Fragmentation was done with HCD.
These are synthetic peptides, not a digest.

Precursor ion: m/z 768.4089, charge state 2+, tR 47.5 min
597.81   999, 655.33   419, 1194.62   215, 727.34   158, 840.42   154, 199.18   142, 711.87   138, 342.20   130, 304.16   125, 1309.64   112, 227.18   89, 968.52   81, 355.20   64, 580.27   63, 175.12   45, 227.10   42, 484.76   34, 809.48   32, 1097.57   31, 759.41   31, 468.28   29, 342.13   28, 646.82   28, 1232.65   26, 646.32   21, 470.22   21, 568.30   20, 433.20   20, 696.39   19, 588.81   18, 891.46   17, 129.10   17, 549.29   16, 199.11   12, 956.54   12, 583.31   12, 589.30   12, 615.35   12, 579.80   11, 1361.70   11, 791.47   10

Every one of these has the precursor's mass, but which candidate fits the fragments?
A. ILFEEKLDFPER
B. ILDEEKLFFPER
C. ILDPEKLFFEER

Answer: C, ILDPEKLFFEER. b and y ions matched to peaks: 9 for A, 12 for B and 23 for C.

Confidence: 99%
Peak annotations: 597.81 (y9^2); 655.33 (y10^2); 1194.62 (y9); 727.34 (y5); 840.42 (y6); 199.18 (a2); 711.87 (y11^2); 342.20 (b3); 304.16 (y2); 1309.64 (y10); 227.18 (b2); 968.52 (y7); 355.20 (internal-PEK); 580.27 (y4); 175.12 (y1); 227.10 (internal-PE); 484.76 (y7^2); 809.48 (b7); 1097.57 (y8); 759.41 (prec-H2O^2); 468.28 (internal-PEKL); 342.13 (internal-DPE); 646.82 (y10-NH3^2); 1232.65 (b10); 646.32 (y10-H2O^2); 470.22 (internal-DPEK); 568.30 (b5); 433.20 (y3); 696.39 (b6); 588.81 (y9-H2O^2); 549.29 (y8^2); 199.11 (internal-PE-CO); 956.54 (b8); 589.30 (y9-NH3^2); 615.35 (internal-PEKLF); 1361.70 (b11); 791.47 (b7-H2O)